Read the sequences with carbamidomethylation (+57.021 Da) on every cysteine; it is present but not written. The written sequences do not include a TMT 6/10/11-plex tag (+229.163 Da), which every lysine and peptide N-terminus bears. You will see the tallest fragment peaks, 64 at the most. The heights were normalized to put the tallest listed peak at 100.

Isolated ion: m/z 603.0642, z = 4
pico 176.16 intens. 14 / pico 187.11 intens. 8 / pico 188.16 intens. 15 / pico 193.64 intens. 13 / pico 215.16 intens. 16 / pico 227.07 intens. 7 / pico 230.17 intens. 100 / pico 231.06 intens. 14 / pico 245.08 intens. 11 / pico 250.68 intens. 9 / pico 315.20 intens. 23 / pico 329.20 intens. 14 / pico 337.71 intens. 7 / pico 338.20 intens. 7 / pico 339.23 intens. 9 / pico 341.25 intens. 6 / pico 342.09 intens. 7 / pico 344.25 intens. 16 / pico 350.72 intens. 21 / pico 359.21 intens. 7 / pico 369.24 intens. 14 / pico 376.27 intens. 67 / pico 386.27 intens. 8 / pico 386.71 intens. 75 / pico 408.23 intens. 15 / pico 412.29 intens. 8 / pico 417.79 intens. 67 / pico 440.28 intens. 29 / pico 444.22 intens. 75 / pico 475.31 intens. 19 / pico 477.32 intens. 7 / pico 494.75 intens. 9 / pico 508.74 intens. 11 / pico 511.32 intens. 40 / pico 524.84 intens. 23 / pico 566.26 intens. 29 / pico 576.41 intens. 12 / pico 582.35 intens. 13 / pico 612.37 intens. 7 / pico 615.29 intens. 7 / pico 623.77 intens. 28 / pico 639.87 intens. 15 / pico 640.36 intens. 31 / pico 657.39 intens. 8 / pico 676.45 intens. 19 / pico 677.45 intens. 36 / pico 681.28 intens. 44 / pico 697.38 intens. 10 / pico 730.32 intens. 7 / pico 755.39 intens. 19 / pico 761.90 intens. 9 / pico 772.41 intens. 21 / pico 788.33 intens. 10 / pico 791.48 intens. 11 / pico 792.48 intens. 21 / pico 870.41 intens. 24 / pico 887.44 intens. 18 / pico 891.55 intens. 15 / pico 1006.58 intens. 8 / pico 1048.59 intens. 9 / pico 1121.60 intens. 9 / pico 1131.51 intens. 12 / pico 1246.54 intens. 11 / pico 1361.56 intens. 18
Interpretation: RAAEDDEDDDVDTKK
ID confidence: 0.98
Chemical formula: C91[13C]12H168N23[15N]3O39
Intensity explained: 70%
Cleavages seen: 11 of 14
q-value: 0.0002
Neutral mass: 2408.228 Da
Ion assignments:
  193.64 b1^2
  227.07 internal ED-H2O
  230.17 intact tag
  231.06 internal DD
  245.08 internal ED
  329.20 b4^2
  376.27 y1
  386.27 b1
  386.71 b5^2
  417.79 y3^2
  440.28 b2-NH3
  444.22 b6^2
  475.31 y4^2
  508.74 b7^2
  511.32 b3-NH3
  524.84 y5^2
  566.26 b8^2
  582.35 y6^2
  623.77 b9^2
  639.87 y7^2
  640.36 b4-NH3
  657.39 b4
  681.28 b10^2
  697.38 y8^2
  755.39 b5-NH3
  761.90 y9^2
  772.41 b5
  788.33 b12^2
  870.41 b6-NH3
  887.44 b6
  1131.51 b8
  1246.54 b9
  1361.56 b10

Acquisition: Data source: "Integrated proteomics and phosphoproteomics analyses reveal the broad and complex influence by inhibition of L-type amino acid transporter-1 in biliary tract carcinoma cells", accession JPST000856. The biological source of the sample is Homo sapiens. Experimental condition: strain: KKU-213; material: biliary tract cancer cells; extract: whole proteome. Proteolysis was carried out with trypsin. Data were collected on Q Exactive.